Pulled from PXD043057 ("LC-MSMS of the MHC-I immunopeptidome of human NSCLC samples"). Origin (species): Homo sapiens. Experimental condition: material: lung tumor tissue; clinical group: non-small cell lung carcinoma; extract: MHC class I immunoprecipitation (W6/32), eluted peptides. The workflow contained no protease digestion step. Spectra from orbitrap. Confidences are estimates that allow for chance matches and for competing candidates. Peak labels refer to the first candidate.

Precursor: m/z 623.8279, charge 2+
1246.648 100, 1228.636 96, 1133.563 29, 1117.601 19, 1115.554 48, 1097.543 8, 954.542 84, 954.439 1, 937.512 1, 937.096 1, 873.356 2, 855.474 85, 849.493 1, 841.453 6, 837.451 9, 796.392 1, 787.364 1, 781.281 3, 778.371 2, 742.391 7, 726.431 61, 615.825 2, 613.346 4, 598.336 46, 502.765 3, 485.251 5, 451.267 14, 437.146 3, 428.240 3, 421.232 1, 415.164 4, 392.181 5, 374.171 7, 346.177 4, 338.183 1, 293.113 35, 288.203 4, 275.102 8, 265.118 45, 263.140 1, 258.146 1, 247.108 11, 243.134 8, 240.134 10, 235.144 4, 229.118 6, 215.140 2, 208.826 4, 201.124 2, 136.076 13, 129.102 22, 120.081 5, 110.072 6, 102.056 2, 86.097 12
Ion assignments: y2 +RI at 288.203, y3 +Y at 451.267, y4 +F at 598.336, y5 +K at 726.431, y6 +E at 855.474, y6(2+) at 428.240, y7 +V at 954.542, y8 +Y at 1117.601, b2 +EY at 293.113, b3 +V at 392.181, b6 +EKF at 796.392, b8 +YR at 1115.554, y7-NH3 at 937.512, b2-H2O at 275.102, b3-H2O at 374.171, b6-H2O at 778.371, b8-H2O at 1097.543, a1 at 102.056, a2 at 265.118, parent at 1246.648, int. VE-CO at 201.124, int. VE at 229.118, int. YV-CO at 235.144, int. EK-H2O at 240.134, int. EK at 258.146, int. YV at 263.140, immonium L/I at 86.097, immonium F at 120.081, immonium Y at 136.076
Candidates:
* EYVEKFYRI 0.99
Chemical formula: C60H87N13O16; Mass error: +1.5 ppm; Matched intensity: 73%; Backbone bonds with an ion: 8 of 8; Measured neutral mass: 1245.641 Da; Order taken from the database: none